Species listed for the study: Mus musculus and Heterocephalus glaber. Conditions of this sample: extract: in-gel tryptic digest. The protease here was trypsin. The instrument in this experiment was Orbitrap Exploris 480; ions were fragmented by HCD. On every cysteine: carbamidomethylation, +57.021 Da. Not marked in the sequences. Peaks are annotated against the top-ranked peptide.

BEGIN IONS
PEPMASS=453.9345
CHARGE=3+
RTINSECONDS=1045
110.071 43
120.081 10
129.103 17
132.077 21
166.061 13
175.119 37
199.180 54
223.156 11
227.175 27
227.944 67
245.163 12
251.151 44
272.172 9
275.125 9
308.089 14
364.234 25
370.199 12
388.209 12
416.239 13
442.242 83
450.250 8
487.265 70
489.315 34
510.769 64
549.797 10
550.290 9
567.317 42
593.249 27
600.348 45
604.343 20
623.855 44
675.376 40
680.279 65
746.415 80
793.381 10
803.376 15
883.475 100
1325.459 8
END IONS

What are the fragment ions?
175.119 y_1 | 489.315 y_4 | 245.163 y_4²⁺ | 604.343 y_5 | 675.376 y_6 | 746.415 y_7 | 883.475 y_8 | 442.242 y_8²⁺ | 510.769 y_9²⁺ | 567.317 y_10²⁺ | 623.855 y_11²⁺ | 416.239 y_11³⁺ | 227.175 b_2 | 199.180 a_2 | 223.156 internal LH-CO | 251.151 internal LH | 275.125 internal HH | 364.234 internal LLH | 388.209 internal LHH | 110.071 immonium H

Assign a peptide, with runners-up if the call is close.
{"ILLHHAAN(+0.98)SVKR": "very high"}